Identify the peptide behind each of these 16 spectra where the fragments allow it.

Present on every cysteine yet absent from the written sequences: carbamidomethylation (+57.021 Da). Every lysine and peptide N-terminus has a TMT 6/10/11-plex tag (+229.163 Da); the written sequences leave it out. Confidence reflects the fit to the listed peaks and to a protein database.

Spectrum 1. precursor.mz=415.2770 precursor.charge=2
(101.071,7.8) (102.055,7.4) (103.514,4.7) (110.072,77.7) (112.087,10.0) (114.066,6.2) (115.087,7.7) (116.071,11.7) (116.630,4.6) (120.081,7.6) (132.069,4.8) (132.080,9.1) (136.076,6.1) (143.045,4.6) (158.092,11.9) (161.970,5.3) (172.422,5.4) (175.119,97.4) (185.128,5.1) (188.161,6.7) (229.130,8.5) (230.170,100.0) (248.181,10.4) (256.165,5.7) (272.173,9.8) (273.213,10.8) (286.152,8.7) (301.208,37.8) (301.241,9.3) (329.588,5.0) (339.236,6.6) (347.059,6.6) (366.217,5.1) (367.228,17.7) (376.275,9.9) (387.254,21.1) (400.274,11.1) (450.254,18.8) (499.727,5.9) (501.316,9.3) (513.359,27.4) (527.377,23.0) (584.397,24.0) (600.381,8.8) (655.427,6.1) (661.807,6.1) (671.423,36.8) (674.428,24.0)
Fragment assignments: -
Possible peptides: not identified

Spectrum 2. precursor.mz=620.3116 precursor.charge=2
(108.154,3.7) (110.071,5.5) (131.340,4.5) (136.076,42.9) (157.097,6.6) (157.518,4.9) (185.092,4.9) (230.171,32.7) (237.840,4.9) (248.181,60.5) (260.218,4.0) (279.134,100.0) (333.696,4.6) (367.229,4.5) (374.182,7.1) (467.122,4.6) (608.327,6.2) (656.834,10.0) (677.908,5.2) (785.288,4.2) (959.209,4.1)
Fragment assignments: -
Possible peptides: no peptide assigned

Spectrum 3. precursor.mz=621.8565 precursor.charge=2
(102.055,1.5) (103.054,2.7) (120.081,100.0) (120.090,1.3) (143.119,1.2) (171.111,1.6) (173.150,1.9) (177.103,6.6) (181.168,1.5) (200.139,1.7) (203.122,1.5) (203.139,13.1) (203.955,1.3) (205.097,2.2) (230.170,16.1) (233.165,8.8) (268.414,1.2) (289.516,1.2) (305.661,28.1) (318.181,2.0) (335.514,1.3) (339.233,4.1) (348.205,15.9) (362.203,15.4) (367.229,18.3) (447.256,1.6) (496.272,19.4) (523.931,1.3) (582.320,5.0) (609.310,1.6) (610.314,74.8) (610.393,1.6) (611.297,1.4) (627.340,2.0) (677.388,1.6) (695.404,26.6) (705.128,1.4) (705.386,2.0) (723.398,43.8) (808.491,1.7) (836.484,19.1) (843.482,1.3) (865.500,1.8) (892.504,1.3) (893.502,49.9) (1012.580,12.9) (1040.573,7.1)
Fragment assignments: -
Possible peptides: no peptide assigned

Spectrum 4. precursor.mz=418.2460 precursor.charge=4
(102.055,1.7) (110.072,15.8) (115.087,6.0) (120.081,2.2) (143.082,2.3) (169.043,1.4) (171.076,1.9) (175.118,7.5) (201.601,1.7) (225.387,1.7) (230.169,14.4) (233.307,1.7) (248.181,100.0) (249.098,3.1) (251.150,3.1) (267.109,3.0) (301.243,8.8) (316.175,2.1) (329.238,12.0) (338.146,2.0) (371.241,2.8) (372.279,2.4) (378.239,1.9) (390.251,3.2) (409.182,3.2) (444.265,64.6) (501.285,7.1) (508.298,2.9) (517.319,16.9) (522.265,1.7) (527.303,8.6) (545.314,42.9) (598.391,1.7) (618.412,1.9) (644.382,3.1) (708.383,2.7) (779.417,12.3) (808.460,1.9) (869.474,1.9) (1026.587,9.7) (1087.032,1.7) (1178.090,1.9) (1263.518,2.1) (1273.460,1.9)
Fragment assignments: -
Possible peptides: not identified

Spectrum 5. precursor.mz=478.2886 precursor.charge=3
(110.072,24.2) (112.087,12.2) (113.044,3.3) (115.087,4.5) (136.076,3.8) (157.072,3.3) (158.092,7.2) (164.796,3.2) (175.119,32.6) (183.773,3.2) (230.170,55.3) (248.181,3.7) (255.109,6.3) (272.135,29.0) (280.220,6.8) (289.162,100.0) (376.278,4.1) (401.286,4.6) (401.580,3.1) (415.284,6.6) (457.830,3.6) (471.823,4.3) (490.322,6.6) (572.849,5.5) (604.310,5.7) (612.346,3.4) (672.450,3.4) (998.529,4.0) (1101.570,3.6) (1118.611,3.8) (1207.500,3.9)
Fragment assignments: imm R-NH3 112.087 | y1-NH3 158.092 | y1 175.119 | cleaved tag 230.170 | y2-NH3 272.135 | y2 289.162 | b3^2 415.284 | b4^2 471.823 | b6^2 572.849 | y5 604.310
Possible peptides:
- KLELSDNR (fair)

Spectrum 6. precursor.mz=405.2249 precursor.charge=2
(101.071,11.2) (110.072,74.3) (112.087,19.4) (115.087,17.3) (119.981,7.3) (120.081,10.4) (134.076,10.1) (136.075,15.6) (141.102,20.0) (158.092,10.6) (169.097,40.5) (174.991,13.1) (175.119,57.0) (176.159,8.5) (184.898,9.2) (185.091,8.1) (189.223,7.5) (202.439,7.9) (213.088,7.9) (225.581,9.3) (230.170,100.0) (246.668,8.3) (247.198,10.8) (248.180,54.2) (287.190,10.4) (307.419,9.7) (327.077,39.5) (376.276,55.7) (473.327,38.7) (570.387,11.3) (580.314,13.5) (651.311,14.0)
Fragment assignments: -
Possible peptides: none found

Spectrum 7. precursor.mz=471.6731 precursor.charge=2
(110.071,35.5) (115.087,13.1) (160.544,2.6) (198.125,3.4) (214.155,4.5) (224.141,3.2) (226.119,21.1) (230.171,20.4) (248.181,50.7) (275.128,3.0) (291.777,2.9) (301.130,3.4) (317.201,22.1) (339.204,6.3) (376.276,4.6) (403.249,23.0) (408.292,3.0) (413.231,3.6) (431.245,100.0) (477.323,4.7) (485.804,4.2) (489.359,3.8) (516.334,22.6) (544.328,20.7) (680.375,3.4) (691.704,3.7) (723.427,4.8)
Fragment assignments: -
Possible peptides: unassigned

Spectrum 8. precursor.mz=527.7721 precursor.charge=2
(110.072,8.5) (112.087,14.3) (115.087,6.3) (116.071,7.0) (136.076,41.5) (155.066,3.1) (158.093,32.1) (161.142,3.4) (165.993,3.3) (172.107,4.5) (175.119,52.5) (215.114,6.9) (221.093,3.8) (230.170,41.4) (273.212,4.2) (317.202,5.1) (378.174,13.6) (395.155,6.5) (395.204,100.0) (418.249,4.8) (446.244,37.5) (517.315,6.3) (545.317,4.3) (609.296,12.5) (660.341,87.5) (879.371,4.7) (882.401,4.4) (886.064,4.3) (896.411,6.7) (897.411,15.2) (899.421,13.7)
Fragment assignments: imm R-NH3 112.087 | imm Y 136.076 | y1-NH3 158.093 | y1 175.119 | y2-NH3 215.114 | internal YG 221.093 | cleaved tag 230.170 | b1 317.202 | y3-NH3 378.174 | y3 395.204 | a2 418.249 | b2 446.244 | a3 517.315 | b3 545.317 | y5 609.296 | b4 660.341
Possible peptides:
- SEVDYGR (tentative)

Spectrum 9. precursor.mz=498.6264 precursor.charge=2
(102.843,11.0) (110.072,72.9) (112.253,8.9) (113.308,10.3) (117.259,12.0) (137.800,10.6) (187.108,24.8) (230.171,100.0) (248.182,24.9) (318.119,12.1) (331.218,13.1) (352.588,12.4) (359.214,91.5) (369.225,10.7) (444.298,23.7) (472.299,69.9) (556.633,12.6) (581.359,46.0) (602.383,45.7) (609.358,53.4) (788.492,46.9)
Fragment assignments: -
Possible peptides: not identified

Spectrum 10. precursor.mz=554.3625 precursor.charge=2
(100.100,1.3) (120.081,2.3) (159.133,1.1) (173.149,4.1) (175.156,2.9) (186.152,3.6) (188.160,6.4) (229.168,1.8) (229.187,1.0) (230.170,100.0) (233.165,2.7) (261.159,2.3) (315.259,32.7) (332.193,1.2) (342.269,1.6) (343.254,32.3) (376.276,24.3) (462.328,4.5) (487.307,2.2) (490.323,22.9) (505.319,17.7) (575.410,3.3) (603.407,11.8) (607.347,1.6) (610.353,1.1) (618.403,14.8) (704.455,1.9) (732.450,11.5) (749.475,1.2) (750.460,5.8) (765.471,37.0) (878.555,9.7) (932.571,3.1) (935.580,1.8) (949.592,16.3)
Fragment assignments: -
Possible peptides: unidentified

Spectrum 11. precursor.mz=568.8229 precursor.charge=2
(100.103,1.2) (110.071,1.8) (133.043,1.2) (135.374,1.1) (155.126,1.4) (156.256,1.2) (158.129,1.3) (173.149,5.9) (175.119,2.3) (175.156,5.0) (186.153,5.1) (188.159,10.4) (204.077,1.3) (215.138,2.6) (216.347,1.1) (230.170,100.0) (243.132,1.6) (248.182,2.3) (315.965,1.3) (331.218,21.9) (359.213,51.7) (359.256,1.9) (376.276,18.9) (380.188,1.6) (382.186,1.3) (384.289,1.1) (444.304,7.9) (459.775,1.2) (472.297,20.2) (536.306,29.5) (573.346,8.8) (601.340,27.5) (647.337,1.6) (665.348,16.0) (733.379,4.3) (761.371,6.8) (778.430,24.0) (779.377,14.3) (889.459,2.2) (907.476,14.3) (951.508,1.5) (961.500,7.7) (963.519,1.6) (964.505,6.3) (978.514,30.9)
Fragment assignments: -
Possible peptides: unassigned

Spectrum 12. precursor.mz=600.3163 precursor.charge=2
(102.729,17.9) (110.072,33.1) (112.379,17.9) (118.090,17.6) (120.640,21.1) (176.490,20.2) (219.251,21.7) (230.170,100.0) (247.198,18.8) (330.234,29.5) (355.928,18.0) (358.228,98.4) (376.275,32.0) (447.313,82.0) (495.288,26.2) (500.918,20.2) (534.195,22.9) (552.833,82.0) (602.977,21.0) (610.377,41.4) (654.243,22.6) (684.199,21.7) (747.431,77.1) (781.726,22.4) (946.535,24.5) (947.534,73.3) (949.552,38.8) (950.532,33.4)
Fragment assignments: -
Possible peptides: no peptide assigned

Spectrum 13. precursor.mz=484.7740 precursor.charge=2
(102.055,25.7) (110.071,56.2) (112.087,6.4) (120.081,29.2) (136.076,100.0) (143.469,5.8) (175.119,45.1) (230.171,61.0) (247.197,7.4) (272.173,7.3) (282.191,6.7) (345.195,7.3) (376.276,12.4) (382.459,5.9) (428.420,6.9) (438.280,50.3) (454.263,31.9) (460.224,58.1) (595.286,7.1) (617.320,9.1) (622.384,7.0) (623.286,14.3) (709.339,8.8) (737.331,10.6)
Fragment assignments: -
Possible peptides: none found

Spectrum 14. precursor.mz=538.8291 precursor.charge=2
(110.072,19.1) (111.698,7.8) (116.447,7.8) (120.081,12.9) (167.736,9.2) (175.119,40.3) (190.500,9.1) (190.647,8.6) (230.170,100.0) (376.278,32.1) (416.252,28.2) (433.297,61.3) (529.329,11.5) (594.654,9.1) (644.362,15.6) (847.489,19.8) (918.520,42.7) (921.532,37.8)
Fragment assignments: -
Possible peptides: no confident match

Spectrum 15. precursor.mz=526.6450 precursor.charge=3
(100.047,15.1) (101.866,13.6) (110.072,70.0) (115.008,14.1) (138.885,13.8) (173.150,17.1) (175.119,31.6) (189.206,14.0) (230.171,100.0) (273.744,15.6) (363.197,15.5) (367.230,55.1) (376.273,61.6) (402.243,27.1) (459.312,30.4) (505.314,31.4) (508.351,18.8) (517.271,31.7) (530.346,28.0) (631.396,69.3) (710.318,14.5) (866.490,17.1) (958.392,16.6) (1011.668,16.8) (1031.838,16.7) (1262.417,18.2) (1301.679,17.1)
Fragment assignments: -
Possible peptides: not identified

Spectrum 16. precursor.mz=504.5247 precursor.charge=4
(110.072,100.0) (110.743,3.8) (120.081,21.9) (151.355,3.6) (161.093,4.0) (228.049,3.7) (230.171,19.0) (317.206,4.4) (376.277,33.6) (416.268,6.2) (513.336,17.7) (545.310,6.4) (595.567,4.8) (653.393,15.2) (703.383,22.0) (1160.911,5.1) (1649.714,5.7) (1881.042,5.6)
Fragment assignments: imm H 110.072 | imm F 120.081 | cleaved tag 230.171 | b1 317.206 | y1 376.277 | b2 416.268 | y2 513.336 | b3 545.310 | b5 703.383
Possible peptides:
- SVETGHLDGVFMHK (good)

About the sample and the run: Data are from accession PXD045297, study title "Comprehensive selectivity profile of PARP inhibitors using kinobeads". Organism(s): Homo sapiens. The enzyme used for digestion was trypsin.